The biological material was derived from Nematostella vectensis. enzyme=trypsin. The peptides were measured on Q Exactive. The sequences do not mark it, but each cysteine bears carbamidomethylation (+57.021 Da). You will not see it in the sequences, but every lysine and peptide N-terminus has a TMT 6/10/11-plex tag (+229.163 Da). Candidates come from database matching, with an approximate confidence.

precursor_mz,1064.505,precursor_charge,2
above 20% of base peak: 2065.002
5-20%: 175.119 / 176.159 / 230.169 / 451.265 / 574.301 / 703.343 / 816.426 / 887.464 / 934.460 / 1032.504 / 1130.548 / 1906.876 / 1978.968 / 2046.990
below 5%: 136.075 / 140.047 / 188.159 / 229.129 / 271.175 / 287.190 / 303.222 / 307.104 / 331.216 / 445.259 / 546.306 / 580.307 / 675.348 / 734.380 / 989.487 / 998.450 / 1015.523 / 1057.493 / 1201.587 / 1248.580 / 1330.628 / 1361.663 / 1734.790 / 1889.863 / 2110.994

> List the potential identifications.
TNEELAQDAEAM[+15.9949]EYLR
Chance of being right: 99%

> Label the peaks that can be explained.
y1 at 175.119, y3 at 451.265, y4 at 580.307, y8 at 998.450, b1 at 331.216, b2 at 445.259, b3 at 574.301, b4 at 703.343, b5 at 816.426, b6 at 887.464, b7 at 1015.523, b8 at 1130.548, b9 at 1201.587, b10 at 1330.628, y2-NH3 at 271.175, y6-CH4SO at 734.380, y8-CH4SO at 934.460, y11-CH4SO at 1248.580, y12-CH4SO at 1361.663, a1 at 303.222, a3 at 546.306, a4 at 675.348, prec-CH4SO++ at 1032.504, imm(Y) at 136.075, tag ion at 230.169

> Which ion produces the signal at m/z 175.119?
Ion y1 is the peak at m/z 175.119: the last residue (R), charge 1+.

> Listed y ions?
y1, y3, y4 and y8.

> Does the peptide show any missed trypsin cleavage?
Missed cleavages: none.

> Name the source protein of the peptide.
Uncharacterized protein (NEMVEDRAFT_v1g208016, A7S7J3), residues 558 to 573.